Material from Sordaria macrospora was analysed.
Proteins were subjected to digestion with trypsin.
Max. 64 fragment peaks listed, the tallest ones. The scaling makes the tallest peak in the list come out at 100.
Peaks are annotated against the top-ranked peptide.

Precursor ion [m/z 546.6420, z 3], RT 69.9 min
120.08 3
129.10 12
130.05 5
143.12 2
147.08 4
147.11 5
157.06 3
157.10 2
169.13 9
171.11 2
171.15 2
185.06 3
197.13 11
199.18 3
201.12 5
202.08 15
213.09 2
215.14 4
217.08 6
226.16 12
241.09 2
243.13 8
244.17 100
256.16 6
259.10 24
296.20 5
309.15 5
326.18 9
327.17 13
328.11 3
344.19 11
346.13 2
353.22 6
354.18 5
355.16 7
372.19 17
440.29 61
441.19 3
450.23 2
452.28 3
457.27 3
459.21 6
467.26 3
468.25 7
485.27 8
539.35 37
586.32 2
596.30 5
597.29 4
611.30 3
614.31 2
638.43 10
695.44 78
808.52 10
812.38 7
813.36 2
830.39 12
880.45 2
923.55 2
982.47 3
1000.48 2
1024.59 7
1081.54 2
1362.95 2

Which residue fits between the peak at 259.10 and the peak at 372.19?
The distance between the peaks is 113.09, which fits the residue mass of leucine or isoleucine (L/I), 113.08.

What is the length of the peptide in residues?
16 residues.

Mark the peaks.
147.11 y1 | 244.17 y2 | 440.29 y4 | 539.35 y5 | 638.43 y6 | 695.44 y7 | 808.52 y8 | 923.55 y9 | 202.08 b2 | 259.10 b3 | 372.19 b4 | 485.27 b5 | 614.31 b6 | 830.39 b8 | 1000.48 b10 | 129.10 y1-H2O | 226.16 y2-H2O | 185.06 b2-NH3 | 241.09 b3-H2O | 354.18 b4-H2O | 355.16 b4-NH3 | 467.26 b5-H2O | 468.25 b5-NH3 | 596.30 b6-H2O | 597.29 b6-NH3 | 812.38 b8-H2O | 813.36 b8-NH3 | 982.47 b10-H2O | 1081.54 b11-H2O | 344.19 a4 | 457.27 a5 | 586.32 a6 | 143.12 int. GI-CO | 157.10 int. GV | 169.13 int. VP-CO | 171.11 int. GI | 197.13 int. VP | 215.14 int. IE-CO | 217.08 int. TD | 243.13 int. IE | 256.16 int. GVV | 296.20 int. VVP | 328.11 int. ETD-H2O | 346.13 int. ETD | 353.22 int. GVVP | 459.21 int. IETD

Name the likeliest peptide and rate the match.
SNGIIETDLGVVPVPK [99%]

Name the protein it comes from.
5'-deoxynucleotidase (SMACR_01136, A0A8S8ZU13), residues 12 to 27.

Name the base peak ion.
m/z 244.17 is labelled y2, which refers to the last 2 residues (PK), charge 1+.